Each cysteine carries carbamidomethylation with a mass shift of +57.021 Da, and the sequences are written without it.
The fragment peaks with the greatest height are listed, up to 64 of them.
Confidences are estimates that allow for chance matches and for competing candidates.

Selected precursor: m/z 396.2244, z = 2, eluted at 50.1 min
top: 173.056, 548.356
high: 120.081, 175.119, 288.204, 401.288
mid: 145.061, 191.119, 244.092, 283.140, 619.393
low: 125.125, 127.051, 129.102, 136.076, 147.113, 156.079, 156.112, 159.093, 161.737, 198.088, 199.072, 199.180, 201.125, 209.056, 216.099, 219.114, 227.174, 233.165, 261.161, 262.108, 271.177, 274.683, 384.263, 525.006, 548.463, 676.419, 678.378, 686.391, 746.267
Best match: DGAFLIR
Posterior probability: 0.90
Other contenders: DGAFLLR [0.05]
Modifications: none | Formula: C36H58N10O10 | Calculated mass: 790.4337 Da | Share of listed intensity explained: 84% | Cleavages seen: 6 of 6 | Precursor neutral mass: 790.434 Da
Peak identities for the leading candidate:
- 548.356: y4
- 173.056: b2
- 401.288: y3
- 120.081: imm(F)
- 288.204: y2
- 175.119: y1
- 619.393: y5
- 145.061: a2
- 244.092: b3
- 191.119: internal AF-CO
- 271.177: y2-NH3
- 261.161: internal FL
- 233.165: internal FL-CO
- 216.099: a3
- 199.180: internal LI-CO
- 274.683: y4(2+)
- 676.419: y6
- 384.263: y3-NH3
- 219.114: internal AF
- 227.174: internal LI

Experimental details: The sample under study is from Homo sapiens. Recorded for this sample: material: laser-microdissected kidney biopsy tissue (FFPE); clinical group: idiopathic nephrotic syndrome. Enzymatic digestion was performed using trypsin. Spectra were acquired by HCD fragmentation; the instrument was Orbitrap Exploris 480.